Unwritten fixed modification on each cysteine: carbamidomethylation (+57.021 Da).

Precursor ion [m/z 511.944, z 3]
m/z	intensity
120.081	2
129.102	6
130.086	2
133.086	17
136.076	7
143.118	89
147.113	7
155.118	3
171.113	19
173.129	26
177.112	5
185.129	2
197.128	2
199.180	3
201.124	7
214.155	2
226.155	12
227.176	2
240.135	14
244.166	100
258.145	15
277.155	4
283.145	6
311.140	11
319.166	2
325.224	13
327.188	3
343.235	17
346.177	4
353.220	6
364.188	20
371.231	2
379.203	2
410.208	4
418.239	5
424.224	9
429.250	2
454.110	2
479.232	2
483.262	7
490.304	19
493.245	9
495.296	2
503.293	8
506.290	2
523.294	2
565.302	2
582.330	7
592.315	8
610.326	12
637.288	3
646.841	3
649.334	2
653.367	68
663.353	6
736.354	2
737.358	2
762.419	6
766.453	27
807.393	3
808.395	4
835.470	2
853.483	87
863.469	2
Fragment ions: {"147.113": "y1", "129.102": "y1-H2O", "646.841": "y11(2+)", "130.086": "y1-NH3", "214.155": "a2"}
Possible sequences:
- QLPMTM(ox)LETIGRK - toss-up
- QLPM(ox)TMLETIGRK - long shot
Looks chimeric with: GLSLYFVPK (2+, m/z 512.30): b2 171.113, y2 244.166, b3 258.145, y3 343.235, b4 371.231, y4 490.304, y5 653.367, y6 766.453, y7 853.483

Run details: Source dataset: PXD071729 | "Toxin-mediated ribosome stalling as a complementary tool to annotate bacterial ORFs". This sample is of Mycobacterium tuberculosis H37Rv origin. The enzyme used for digestion was trypsin. Data acquired on Orbitrap Eclipse.